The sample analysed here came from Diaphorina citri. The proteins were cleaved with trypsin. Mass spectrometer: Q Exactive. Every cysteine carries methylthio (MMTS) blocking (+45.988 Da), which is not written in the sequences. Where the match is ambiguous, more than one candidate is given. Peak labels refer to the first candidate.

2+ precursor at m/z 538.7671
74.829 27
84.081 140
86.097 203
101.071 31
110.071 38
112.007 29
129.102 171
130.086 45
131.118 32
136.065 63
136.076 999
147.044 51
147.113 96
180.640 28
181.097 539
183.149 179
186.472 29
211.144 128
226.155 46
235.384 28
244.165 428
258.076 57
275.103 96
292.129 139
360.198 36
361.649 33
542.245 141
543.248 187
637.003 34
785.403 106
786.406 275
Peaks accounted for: 147.113 = y1; 244.165 = y2; 785.403 = y7; 292.129 = b2; 129.102 = y1-18; 130.086 = y1-17; 226.155 = y2-18; 275.103 = b2-17; 183.149 = int PI-28; 211.144 = int PI; 542.245 = int PISED; 84.081 = imm. K-17; 86.097 = imm. L/I; 101.071 = imm. Q; 136.076 = imm. Y
Putative peptide: YQPISEDPK
How sure: 0.90
Monoisotopic mass: 1075.5186 Da
Precursor error: +1.0 ppm
Bonds covered: 3 of 8
Measured neutral mass: 1075.520 Da
Order taken from the database: Y1-Q2, P3-D7